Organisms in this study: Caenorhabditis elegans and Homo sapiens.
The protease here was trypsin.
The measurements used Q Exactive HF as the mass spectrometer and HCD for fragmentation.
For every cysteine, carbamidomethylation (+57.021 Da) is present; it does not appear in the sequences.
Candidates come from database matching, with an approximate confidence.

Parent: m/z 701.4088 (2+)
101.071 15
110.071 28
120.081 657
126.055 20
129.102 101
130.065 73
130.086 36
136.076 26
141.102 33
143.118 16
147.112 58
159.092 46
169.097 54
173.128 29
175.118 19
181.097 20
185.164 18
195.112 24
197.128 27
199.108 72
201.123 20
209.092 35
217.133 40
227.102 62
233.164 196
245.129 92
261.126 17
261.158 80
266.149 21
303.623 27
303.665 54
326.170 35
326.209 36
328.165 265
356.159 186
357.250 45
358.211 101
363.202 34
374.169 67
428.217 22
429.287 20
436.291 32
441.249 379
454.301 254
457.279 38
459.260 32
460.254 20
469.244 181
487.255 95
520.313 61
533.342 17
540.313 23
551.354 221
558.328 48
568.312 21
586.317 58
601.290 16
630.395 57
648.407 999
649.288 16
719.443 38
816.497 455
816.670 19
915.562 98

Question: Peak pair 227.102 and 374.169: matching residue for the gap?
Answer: Subtraction gives 147.067, which matches the residue mass of phenylalanine (F) (147.068).

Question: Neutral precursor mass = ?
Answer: The m/z less the proton mass (1.00728), all multiplied by 2, is 1400.803 Da.

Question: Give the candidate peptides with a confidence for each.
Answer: {"EPFLVPAPPPPLK": "99%"}

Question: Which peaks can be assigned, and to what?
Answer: 147.11 y1 | 357.25 y3 | 454.30 y4 | 551.35 y5 | 648.41 y6 | 719.44 y7 | 816.50 y8 | 915.56 y9 | 227.10 b2 | 374.17 b3 | 487.26 b4 | 586.32 b5 | 129.10 y1-H2O | 130.09 y1-NH3 | 436.29 y4-H2O | 209.09 b2-H2O | 356.16 b3-H2O | 469.24 b4-H2O | 568.31 b5-H2O | 199.11 a2 | 459.26 a4 | 558.33 a5 | 141.10 internal-PA-CO | 169.10 internal-PA | 195.11 internal-PP | 197.13 internal-VP | 217.13 internal-PF-CO | 233.16 internal-FL-CO | 245.13 internal-PF | 261.16 internal-FL | 266.15 internal-PAP | 358.21 internal-PFL | 363.20 internal-PAPP | 457.28 internal-PFLV | 460.25 internal-PAPPP | 120.08 F immonium

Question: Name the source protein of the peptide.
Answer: 7SK snRNA methylphosphate capping enzyme (MEPCE, Q7L2J0, Homo sapiens), residues 9 to 21.

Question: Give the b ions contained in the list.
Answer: b2, b3, b4 and b5.